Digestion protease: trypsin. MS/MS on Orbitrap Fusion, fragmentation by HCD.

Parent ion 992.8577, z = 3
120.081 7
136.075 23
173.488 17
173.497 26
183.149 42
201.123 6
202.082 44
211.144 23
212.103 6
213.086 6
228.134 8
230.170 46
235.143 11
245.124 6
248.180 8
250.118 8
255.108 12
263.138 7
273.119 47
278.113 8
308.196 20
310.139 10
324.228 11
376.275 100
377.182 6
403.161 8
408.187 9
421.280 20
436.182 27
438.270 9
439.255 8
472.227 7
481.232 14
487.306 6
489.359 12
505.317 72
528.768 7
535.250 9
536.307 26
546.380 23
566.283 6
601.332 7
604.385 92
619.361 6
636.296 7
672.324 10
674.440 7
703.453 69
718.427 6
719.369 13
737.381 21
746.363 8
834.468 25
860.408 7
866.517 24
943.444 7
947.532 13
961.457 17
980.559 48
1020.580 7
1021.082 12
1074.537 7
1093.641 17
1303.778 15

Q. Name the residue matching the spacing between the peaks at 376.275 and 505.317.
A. The observed gap, 129.042, agrees with the residue mass of glutamate (E), 129.043.

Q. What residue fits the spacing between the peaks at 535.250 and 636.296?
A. The step is 101.046; threonine (T) has residue mass 101.048 and matches it.

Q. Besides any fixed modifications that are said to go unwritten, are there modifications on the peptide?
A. Yes (a TMT 6/10/11-plex tag on K25).

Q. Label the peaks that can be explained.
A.
  376.275 y1
  505.317 y2
  604.385 y3
  703.453 y4
  866.517 y5
  980.559 y6
  1093.641 y7
  1303.778 y9
  1020.580 y17++
  202.082 b2
  273.119 b3
  436.182 b4
  535.250 b5
  636.296 b6
  487.306 y2-H2O
  255.108 b3-H2O
  245.124 a3
  408.187 a4
  183.149 int PI-CO
  201.123 int VT
  211.144 int PI
  213.086 int DP
  228.134 int IN
  235.143 int YV-CO
  250.118 int NY-CO
  263.138 int YV
  278.113 int NY
  308.196 int PPI
  310.139 int DPP
  324.228 int PII
  377.182 int NYV
  403.161 int TWD
  421.280 int PPII
  438.270 int PIIN
  439.255 int PIID
  536.307 int PPIID
  601.332 int PIINY
  136.075 immonium Y
  230.170 cleaved tag
  1021.082 y17++ isotope

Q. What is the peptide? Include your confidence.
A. NSAYVTWDPPIIDGGSPIINYVVEK[TMT6plex] (confidence 0.99)

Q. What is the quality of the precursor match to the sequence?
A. With a calculated m/z of 992.8567, the error comes to +1.0 ppm.

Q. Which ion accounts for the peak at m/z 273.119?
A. That peak, m/z 273.119, is b3: the first 3 residues (NSA), charge 1+.

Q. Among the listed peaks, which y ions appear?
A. y1, y2, y3, y4, y5, y6, y7, y9 and y17.

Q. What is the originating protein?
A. Titin (A0A480SN35), residues 14576 to 14600 (other genes whose proteins hold it: 19).